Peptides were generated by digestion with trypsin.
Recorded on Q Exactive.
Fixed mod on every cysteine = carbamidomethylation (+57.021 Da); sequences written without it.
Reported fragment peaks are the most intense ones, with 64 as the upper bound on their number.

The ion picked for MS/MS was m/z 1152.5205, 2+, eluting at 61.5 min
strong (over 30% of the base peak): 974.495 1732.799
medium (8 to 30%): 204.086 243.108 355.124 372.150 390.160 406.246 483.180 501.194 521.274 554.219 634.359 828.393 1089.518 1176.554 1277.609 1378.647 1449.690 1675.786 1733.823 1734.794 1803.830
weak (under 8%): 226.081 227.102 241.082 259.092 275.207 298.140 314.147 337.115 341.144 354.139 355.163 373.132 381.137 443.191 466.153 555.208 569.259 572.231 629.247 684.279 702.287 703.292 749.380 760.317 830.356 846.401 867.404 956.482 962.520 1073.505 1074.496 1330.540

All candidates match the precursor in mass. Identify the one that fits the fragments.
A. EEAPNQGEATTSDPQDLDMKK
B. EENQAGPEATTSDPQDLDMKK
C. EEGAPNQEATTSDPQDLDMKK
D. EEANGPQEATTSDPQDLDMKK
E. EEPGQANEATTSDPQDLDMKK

Result: B, EENQAGPEATTSDPQDLDMKK. For the b and y ions, the match counts are 13 for A, 20 for B, 13 for C, 15 for D and 13 for E.

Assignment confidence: 0.99
Labelled peaks: 974.495 (y8), 1732.799 (y16), 1675.786 (y15), 483.180 (b4-H2O), 1277.609 (y11), 1378.647 (y12), 372.150 (internal ENQ), 634.359 (y5), 554.219 (b5-H2O), 355.124 (b3-H2O), 1176.554 (y10), 243.108 (internal NQ), 406.246 (y3), 521.274 (y4), 1449.690 (y13), 501.194 (b4), 1089.518 (y9), 1803.830 (y17), 275.207 (y2), 572.231 (b5), 341.144 (internal DPQ), 569.259 (internal PQDLD), 373.132 (b3), 227.102 (internal PE), 241.082 (b2-H2O), 629.247 (b6), 555.208 (b5-NH3), 956.482 (y8-H2O), 1330.540 (b13), 749.380 (y6), 259.092 (b2), 298.140 (internal PEA), 354.139 (internal ENQ-H2O), 355.163 (internal AGPE), 314.147 (internal NQA)